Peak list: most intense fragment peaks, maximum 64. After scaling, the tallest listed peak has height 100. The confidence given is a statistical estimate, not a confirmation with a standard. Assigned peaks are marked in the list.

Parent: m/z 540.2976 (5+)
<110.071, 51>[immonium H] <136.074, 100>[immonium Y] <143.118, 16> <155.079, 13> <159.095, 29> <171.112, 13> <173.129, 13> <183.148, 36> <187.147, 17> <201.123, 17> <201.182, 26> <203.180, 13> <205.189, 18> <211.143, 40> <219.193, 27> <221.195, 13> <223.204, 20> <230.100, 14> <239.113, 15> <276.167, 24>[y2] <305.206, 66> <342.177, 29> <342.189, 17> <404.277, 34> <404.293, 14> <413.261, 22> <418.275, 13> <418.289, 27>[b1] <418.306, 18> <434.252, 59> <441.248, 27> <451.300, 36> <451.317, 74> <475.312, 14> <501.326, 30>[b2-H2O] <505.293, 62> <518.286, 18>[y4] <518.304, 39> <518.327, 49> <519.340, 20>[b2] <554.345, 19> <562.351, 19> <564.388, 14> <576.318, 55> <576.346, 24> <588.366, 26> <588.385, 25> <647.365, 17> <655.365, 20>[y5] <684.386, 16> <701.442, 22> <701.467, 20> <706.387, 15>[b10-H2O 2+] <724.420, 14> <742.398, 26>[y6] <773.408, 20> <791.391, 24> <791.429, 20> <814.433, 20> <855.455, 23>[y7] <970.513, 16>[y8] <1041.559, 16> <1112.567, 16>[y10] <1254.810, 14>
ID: (itraq8)-LTLYDIAHTPGVAADLSHIETR
Certainty: probable
Mods: an iTRAQ 8-plex tag on the N-terminus
Molecular formula: C113[13C]7H193N32[15N]O37
Precursor error: +2.8 ppm
Bonds covered: 9 of 21
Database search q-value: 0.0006
Source protein: Malate dehydrogenase, mitochondrial (MDH2, K0J107)
Species: Felis catus
Order not shown by the fragments: L3-V12, I19-E20, T21-R22

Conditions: The analysed material came from Felis catus. Experimental condition: time: 7 days post-infection. enzyme=trypsin. Data were collected on TripleTOF 5600.